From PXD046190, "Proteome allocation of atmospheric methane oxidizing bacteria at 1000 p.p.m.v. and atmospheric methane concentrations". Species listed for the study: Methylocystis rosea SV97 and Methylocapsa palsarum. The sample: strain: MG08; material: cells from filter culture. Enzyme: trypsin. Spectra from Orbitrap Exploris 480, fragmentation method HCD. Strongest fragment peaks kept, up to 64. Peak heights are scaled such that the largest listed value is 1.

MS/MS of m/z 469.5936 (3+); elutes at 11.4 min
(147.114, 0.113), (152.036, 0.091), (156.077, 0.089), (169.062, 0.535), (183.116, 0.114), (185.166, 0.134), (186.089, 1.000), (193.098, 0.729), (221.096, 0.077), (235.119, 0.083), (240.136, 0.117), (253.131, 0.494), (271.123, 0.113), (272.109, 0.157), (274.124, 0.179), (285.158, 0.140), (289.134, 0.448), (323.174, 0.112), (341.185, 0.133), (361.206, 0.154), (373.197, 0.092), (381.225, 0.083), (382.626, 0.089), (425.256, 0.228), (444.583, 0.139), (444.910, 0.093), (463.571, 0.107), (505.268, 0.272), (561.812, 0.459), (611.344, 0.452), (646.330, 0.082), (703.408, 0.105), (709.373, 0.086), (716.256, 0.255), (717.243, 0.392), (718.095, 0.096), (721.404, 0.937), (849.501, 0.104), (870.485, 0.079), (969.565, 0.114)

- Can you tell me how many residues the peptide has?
  13 residues in total.

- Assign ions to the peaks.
  156.077 y1, 253.131 y2, 381.225 y3, 721.404 y7, 361.206 y7(2+), 849.501 y8, 425.256 y8(2+), 505.268 y9(2+), 561.812 y10(2+), 611.344 y11(2+), 186.089 b2, 285.158 b3, 235.119 y2-H2O, 169.062 b2-NH3, 274.124 internal LC(cam), 289.134 internal C(cam)K, 341.185 internal PGSV

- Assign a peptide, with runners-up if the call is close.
  GQVLC(cam)KPGSVKPH
Estimated probability: 99%
Other contenders: none

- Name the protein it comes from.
  Elongation factor Tu (tuf, A0A3G8M6A1, Methylocystis rosea), residues 292 to 304 (not unique: other genes encoding it, 1).

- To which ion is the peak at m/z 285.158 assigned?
  You are looking at b3 at m/z 285.158, which corresponds to the first 3 residues (GQV), charge 1+.